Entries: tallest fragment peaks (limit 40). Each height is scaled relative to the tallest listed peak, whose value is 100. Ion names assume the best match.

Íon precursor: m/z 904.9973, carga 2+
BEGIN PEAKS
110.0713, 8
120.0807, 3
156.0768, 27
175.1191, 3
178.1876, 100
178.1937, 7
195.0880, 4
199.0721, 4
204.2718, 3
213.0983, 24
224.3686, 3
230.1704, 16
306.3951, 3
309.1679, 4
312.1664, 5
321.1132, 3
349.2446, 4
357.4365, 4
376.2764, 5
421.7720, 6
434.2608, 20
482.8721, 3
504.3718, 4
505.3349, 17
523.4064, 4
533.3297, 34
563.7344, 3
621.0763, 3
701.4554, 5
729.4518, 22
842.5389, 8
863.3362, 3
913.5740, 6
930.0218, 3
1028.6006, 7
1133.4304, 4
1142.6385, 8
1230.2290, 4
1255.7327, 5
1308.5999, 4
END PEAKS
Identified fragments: 156.0768: y1, 213.0983: y2, 312.1664: y3, 434.2608: b2, 533.3297: b3, 729.4518: b5, 842.5389: b6, 913.5740: b7, 1028.6006: b8, 1142.6385: b10, 1255.7327: b11, 195.0880: y2-H2O, 349.2446: a1, 505.3349: a3, 701.4554: a5, 110.0713: imm. H, 120.0807: imm. F, 230.1704: intact tag
Best hit: [TMT6plex]-FGVPVIADGGIQNVGH (99%)
Chemical formula: C79[13C]4H130N21[15N]O23; Calculated mass: 1807.9784 Da; Mass error: +0.9 ppm; Matched intensity: 55%; Cleavages seen: 11 of 15; From protein: Inosine-5'-monophosphate dehydrogenase 2 (IMPDH2, P12268); Position in protein: 357-372; Taxon: Homo sapiens; Measured neutral mass: 1807.980 Da; Termini: one end was not made by the enzyme; Order taken from the database: F1-G2, P4-V5, Q12-N13

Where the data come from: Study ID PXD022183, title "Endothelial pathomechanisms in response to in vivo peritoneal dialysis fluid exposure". Sample organism: Homo sapiens. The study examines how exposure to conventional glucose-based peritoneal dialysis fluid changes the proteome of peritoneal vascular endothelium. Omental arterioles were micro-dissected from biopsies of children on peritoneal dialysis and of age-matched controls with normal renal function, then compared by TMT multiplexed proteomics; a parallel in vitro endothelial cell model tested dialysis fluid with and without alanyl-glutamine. Protease for the digest: trypsin. For these measurements the instrument was Q Exactive and fragmentation was done by HCD.